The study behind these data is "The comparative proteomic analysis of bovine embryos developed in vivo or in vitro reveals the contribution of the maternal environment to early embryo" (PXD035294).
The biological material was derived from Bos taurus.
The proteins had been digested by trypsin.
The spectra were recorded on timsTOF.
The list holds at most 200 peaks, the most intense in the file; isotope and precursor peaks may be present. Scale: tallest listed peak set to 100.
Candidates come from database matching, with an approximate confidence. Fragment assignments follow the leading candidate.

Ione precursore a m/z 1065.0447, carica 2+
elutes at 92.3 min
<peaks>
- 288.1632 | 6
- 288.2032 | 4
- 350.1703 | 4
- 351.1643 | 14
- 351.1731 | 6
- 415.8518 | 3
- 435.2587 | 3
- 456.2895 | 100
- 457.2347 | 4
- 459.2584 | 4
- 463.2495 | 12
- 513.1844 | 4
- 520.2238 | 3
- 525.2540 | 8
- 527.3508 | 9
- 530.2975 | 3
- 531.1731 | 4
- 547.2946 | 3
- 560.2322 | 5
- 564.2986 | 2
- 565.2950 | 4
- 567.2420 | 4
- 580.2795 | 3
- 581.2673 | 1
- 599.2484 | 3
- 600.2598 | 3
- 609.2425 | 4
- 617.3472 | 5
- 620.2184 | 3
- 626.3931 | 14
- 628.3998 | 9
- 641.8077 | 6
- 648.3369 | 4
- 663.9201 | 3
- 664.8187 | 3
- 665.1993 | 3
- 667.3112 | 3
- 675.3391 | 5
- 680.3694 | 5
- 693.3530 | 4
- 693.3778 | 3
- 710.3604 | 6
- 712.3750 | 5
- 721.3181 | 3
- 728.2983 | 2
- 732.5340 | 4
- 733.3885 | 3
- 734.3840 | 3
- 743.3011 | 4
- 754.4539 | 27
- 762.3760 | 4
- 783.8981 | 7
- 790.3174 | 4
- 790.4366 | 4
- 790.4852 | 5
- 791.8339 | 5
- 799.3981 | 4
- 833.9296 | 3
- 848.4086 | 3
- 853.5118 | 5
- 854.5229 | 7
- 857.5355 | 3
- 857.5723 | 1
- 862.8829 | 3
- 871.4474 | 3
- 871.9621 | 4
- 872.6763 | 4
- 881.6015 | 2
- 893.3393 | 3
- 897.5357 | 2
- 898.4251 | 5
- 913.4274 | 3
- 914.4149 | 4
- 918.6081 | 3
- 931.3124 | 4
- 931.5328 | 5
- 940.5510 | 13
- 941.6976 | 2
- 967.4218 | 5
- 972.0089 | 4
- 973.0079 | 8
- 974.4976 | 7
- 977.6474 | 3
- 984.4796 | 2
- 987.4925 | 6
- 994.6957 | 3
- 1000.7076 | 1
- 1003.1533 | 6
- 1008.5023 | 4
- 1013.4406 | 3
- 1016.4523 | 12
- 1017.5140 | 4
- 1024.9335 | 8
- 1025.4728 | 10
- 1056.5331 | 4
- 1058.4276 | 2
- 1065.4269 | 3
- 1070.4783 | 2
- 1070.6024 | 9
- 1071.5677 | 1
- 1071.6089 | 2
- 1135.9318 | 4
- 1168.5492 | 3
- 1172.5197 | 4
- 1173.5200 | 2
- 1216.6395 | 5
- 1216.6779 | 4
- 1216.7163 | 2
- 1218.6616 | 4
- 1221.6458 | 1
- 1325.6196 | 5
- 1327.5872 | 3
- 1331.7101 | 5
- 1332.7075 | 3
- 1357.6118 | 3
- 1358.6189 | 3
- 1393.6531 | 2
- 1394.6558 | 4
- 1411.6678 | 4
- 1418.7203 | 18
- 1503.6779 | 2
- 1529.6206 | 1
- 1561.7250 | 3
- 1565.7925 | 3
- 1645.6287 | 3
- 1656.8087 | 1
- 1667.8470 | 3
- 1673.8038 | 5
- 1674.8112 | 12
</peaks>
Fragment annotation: 288.2032 y2 +LR | 456.2895 y4 +PA | 626.3931 y6 +GL | 754.4539 y7 +Q | 853.5118 y8 +V | 940.5510 y9 +S | 1216.6779 y11 +FE | 1331.7101 y12 +D | 1418.7203 y13 +S | 1565.7925 y14 +F | 833.9296 y15^2 +T | 972.0089 y17^2 +YI | 350.1703 b3 +SVY | 463.2495 b4 +I | 564.2986 b5 +T | 913.4274 b8 +FSD | 1503.6779 b13 | 1673.8038 b15 +GL | 693.3530 b6-H2O | 1357.6118 b12-H2O | 435.2587 a4 | 1056.5331 precursor-NH3^2 | 1332.7075 y12 iso1 | 1358.6189 b12-H2O iso1
Call: SVYITFSDFESVQGLPALR
Reliability: confident
Modified residues: none; Theoretical neutral mass: 2128.0841 Da; Matched intensity: 36%; Bond coverage: 13 of 18; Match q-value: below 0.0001; Protein match: SCARB2 protein (SCARB2, A6QQP4); Organism: Bos taurus; Measured neutral mass: 2128.075 Da; Residues whose order the peaks leave open: S1-V2, F9-E10, G14-L15, P16-A17, L18-R19